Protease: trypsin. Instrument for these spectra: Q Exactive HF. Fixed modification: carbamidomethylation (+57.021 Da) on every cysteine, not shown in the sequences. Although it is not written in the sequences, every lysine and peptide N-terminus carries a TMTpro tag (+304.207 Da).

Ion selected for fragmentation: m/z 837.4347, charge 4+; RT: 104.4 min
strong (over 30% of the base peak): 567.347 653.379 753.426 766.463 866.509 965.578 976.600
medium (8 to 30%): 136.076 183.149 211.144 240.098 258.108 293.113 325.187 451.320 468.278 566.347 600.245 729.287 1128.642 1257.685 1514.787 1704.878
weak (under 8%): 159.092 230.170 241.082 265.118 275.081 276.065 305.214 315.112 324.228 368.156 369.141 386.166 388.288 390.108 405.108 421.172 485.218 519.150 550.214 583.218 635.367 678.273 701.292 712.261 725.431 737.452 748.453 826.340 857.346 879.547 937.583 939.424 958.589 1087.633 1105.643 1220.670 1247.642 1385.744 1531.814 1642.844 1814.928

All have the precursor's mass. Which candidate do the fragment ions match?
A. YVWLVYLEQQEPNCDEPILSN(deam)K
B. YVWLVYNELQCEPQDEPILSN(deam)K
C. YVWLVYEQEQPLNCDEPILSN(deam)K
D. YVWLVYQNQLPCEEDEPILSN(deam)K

C, sequence YVWLVYEQEQPLNCDEPILSN(deam)K.

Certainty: secure
Ions assigned: 866.509 [b4], 965.578 [b5], 653.379 [y3], 753.426 [b3], 766.463 [y4], 976.600 [y6], 567.347 [b2], 451.320 [y1], 183.149 [internal-PL-CO], 566.347 [y2], 1128.642 [b6], 136.076 [immonium Y], 1257.685 [b7], 729.287 [internal-PLNCDE], 600.245 [internal-PLNCD], 1514.787 [b9], 211.144 [internal-PL], 468.278 [b1], 258.108 [internal-EQ], 293.113 [internal-YE], 325.187 [internal-PLN], 1704.878 [y12], 240.098 [internal-EQ-H2O], 1642.844 [b10], 421.172 [internal-YEQ], 879.547 [y5], 725.431 [a3], 159.092 [immonium W], 519.150 [internal-NCDE], 275.081 [internal-NC], 635.367 [y3-H2O], 386.166 [internal-QEQ], 390.108 [internal-NCD], 1385.744 [b8], 550.214 [internal-YEQE], 405.108 [internal-CDE], 305.214 [cleaved tag], 1814.928 [y13-H2O], 265.118 [internal-YE-CO], 958.589 [y6-H2O], 937.583 [a5], 748.453 [y4-H2O], 368.156 [internal-QEQ-H2O], 485.218 [internal-PLNC], 276.065 [internal-CD], 1220.670 [y8], 1105.643 [y7], 324.228 [internal-PIL], 1087.633 [y7-H2O]